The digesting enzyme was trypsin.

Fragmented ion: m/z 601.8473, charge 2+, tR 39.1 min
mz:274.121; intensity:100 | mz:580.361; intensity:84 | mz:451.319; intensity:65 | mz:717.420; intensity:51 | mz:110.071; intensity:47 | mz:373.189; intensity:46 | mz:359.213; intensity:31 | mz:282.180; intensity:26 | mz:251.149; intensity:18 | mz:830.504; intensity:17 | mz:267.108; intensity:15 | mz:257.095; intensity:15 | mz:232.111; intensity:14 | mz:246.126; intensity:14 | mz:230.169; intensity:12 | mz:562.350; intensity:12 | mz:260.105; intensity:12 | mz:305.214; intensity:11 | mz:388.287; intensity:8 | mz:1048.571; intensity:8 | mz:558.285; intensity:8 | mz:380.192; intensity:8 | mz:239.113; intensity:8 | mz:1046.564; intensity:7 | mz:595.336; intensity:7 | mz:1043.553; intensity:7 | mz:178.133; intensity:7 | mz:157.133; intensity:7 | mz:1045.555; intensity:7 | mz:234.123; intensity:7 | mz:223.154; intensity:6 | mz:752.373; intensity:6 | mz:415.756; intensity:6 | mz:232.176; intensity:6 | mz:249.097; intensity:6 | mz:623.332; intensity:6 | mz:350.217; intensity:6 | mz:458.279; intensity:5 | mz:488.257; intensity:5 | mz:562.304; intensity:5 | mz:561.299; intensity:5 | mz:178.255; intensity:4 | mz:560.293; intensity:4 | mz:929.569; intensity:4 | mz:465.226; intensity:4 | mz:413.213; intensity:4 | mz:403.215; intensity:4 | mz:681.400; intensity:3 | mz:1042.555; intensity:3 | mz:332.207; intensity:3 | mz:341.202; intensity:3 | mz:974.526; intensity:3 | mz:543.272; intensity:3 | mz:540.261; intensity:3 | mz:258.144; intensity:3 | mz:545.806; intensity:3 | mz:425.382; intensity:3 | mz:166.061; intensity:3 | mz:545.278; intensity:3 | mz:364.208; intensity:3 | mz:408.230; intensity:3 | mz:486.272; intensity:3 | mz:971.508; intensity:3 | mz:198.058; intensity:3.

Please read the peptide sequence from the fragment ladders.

From precursor m/z 601.8473 and charge 2+, the neutral mass comes to 1201.680 Da.

The y series goes from the C-terminus, and its starting value is water plus a proton (19.018):
y1 451.319: +432.301 = K(+304.21)
y2 580.361: +129.042 = E
y3 717.420: +137.059 = H
y4 830.504: +113.084 = L/I
y5 929.569: +99.065 = V
From the last y ion to the intact peptide (MH+): 273.12 = possibly C(+57.02) + L/I, or S + W (order not shown)

b series, N-terminal end first, starting from the mass of a proton (1.007):
b2 274.121: +273.114 = possibly C(+57.02) + L/I, or S + W (order not shown)
b3 373.189: +99.068 = V
b4 486.272: +113.083 = L/I
b5 623.332: +137.060 = H
b6 752.373: +129.041 = E
Between the last b ion and the whole peptide (MH+ - H2O): 432.30 = K(+304.21)

Together the steps give {273.114}VLHEK(+304.21), with each open stretch written as its mass. L = Leu or Ile.

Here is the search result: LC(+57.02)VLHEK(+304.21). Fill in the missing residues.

LC(+57.02) accounts for the 273.114 gap (calc. 273.115).
Whole peptide: calculated 1201.681 Da, measured 1201.680.

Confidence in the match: high
Ions assigned: b2 274.121, y2 580.361, y1 451.319, y3 717.420, Imm-H 110.071, b3 373.189, internal LH 251.149, y4 830.504, internal HE 267.108, internal C(+57.02)V-CO 232.111, a2 246.126, y2-H2O 562.350, internal C(+57.02)V 260.105, whole tag 305.214, internal LHE 380.192, internal HE-CO 239.113, a5 595.336, internal LH-CO 223.154, b6 752.373, y4^2 415.756, internal HE-H2O 249.097, b5 623.332, internal VLH 350.217, a4 458.279, y5 929.569, b4 486.272